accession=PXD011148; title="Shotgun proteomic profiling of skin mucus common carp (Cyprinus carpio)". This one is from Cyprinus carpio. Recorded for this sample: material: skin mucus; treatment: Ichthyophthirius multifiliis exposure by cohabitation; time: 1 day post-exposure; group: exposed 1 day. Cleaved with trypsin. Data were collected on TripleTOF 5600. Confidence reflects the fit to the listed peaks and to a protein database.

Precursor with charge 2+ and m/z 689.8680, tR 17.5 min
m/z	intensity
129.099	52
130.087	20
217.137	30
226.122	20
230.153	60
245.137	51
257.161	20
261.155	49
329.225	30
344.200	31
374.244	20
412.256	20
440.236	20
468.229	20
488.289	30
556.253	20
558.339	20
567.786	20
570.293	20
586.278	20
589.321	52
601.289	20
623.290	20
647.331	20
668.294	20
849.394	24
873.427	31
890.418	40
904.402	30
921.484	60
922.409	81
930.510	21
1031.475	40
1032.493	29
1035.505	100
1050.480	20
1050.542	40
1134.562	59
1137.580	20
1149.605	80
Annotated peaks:
- 261.16: y2 +NK
- 374.24: y3 +I
- 488.29: y4 +N
- 589.32: y5 +T
- 921.48: y8 +GFQ
- 1050.54: y9 +E
- 1149.61: y10 +V
- 230.15: b2 +TK
- 329.23: b3 +V
- 130.09: y1-NH3
- 1032.49: y9-H2O
Putative peptide: TKVEGFQTNINK
Assignment confidence: 99%
Chemical formula: C60H99N17O20
Monoisotopic mass: 1377.7252 Da
Precursor error: -2.7 ppm
Matched intensity: 34%
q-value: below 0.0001
Precursor neutral mass: 1377.721 Da
Residues the ladder does not order: T1-K2, G5-Q7, N11-K12